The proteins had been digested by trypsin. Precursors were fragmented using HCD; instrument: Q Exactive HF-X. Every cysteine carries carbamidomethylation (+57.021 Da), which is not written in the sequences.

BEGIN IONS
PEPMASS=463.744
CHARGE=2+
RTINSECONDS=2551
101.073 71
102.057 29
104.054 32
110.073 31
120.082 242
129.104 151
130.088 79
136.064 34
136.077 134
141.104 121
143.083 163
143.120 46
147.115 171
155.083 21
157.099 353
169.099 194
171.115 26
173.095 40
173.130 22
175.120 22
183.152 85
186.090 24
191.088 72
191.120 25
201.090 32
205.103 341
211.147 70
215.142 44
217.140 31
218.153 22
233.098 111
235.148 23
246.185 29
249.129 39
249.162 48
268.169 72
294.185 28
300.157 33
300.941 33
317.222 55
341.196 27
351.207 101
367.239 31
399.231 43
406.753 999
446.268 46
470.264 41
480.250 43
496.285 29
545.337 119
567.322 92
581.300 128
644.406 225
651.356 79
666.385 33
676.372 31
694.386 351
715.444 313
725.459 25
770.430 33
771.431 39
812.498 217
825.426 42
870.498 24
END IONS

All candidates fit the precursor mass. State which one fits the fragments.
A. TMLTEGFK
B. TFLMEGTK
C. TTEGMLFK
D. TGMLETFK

It is A, TMLTEGFK.

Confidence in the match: 0.99
Labelled peaks: [(102.057, "imm E"), (104.054, "imm M"), (120.082, "imm F"), (129.104, "y1-H2O"), (130.088, "y1-NH3"), (147.115, "y1"), (205.103, "a2"), (233.098, "b2"), (294.185, "y2"), (351.207, "y3"), (480.250, "y4"), (581.300, "y5"), (676.372, "y6-H2O"), (694.386, "y6"), (825.426, "y7")]
Likely co-fragmented peptide: IPAVVEAVK (2+), giving b2 211.147, y2 246.185, y3 317.222, y4 446.268, y5 545.337, y6 644.406, y7 715.444, y8 812.498